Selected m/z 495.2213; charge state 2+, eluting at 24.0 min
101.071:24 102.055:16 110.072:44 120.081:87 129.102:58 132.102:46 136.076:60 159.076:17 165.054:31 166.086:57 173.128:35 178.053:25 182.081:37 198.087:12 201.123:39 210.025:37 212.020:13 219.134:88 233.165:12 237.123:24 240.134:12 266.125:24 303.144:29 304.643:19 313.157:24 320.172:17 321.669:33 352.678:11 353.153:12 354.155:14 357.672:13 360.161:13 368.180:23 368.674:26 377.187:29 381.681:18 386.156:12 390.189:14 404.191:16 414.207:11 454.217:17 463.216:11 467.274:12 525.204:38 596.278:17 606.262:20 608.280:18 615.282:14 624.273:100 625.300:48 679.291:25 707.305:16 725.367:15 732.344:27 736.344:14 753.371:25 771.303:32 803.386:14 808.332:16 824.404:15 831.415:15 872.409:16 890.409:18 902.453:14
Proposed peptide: AGHSGDVM[+15.9949]SL
Match confidence: 99%
Mods: oxidation on M8; Elemental formula: C39H64N12O16S
Assignments:
101.071:24(a2) 102.055:16(?) 110.072:44(imm. H) 120.081:87(?) 129.102:58(?) 132.102:46(y1) 136.076:60(?) 159.076:17(?) 165.054:31(?) 166.086:57(?) 173.128:35(?) 178.053:25(?) 182.081:37(?) 198.087:12(?) 201.123:39(y2-H2O) 210.025:37(?) 212.020:13(?) 219.134:88(y2) 233.165:12(?) 237.123:24(?) 240.134:12(?) 266.125:24(b3) 303.144:29(?) 304.643:19(?) 313.157:24(?) 320.172:17(?) 321.669:33(?) 352.678:11(?) 353.153:12(b4) 354.155:14(?) 357.672:13(?) 360.161:13(?) 368.180:23(?) 368.674:26(?) 377.187:29(?) 381.681:18(?) 386.156:12(b8++) 390.189:14(?) 404.191:16(?) 414.207:11(?) 454.217:17(?) 463.216:11(?) 467.274:12(?) 525.204:38(b6) 596.278:17(a7) 606.262:20(b7-H2O) 608.280:18(?) 615.282:14(?) 624.273:100(b7) 625.300:48(?) 679.291:25(?) 707.305:16(b8-CH4SO) 725.367:15(?) 732.344:27(?) 736.344:14(?) 753.371:25(?) 771.303:32(b8) 803.386:14(?) 808.332:16(?) 824.404:15(?) 831.415:15(?) 872.409:16(?) 890.409:18(?) 902.453:14(?)

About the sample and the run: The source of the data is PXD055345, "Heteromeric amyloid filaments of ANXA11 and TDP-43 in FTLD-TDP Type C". Organism of origin: Homo sapiens. Sarkosyl-insoluble filaments were extracted from cortex of individuals with FTLD-TDP Type C and analysed by chymotryptic peptide mass spectrometry. The aim was to identify the proteins that make up the filaments, including ANXA11 together with TDP-43. Runs are STAGE-tip peptide fractions from two individuals. Sample details: material: prefrontal cortex, sarkosyl-insoluble filament extract; clinical group: FTLD-TDP type C; extract: sarkosyl-insoluble, chymotrypsin digest; fraction: 1. enzyme=chymotrypsin. How were the spectra acquired? On Q Exactive Plus, using HCD.